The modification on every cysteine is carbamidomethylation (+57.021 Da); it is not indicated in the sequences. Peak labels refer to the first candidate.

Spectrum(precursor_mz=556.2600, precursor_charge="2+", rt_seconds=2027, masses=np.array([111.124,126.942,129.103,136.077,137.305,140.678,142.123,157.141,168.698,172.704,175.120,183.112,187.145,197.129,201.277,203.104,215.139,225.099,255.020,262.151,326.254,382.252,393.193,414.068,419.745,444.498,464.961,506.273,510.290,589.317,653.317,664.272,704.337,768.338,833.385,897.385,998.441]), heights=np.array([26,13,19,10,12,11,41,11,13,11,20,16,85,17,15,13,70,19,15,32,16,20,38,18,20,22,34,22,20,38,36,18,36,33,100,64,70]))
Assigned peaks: y1 175.120, a2 187.145, b2-H2O 197.129, b2 215.139, y2 262.151, y3 393.193, y4 506.273, y5-CH4SO 589.317, y5 653.317, y6-CH4SO 704.337, y6 768.338, y7-CH4SO 833.385, y7 897.385, y8 998.441
Peptide matches: {"ITEDM(ox)LMSR": 0.99}
Mods: oxidation on M5
Molecular formula: C44H78N12O17S2
Matched intensity: 61%
Source protein: FERM domain-containing protein 6 (FRMD6, Q96NE9)
Location: 483-491
Species: Homo sapiens
Measured neutral mass: 1110.505 Da

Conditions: The biological source of the sample is Homo sapiens. Fragmented by HCD.